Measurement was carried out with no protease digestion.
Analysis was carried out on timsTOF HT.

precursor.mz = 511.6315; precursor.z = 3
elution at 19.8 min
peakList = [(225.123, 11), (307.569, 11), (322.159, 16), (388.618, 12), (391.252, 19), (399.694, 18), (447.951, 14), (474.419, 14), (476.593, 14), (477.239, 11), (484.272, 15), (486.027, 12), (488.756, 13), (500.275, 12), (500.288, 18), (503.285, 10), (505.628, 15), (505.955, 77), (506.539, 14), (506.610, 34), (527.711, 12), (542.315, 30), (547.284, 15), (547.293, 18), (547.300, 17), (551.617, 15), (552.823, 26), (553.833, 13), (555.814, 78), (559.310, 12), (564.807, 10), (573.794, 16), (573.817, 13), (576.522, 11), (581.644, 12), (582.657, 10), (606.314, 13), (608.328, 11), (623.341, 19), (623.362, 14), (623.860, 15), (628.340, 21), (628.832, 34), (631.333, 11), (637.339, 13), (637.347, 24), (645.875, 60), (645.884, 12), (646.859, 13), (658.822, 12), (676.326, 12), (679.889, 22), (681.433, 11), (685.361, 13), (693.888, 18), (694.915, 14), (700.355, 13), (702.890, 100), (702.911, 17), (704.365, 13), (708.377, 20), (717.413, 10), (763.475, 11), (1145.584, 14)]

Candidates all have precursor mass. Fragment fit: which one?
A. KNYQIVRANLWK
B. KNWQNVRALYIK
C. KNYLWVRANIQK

B

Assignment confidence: 0.99
Peak annotations: 505.628 [prec-H2O 3+], 505.955 [prec-NH3 3+], 547.300 [b9-NH3 2+], 552.823 [y9 2+], 555.814 [b9 2+], 628.340 [b10-H2O 2+], 628.832 [b10-NH3 2+], 637.347 [b10 2+], 645.875 [y10 2+], 685.361 [b11-NH3 2+], 693.888 [b11 2+], 702.890 [y11 2+], 763.475 [y6]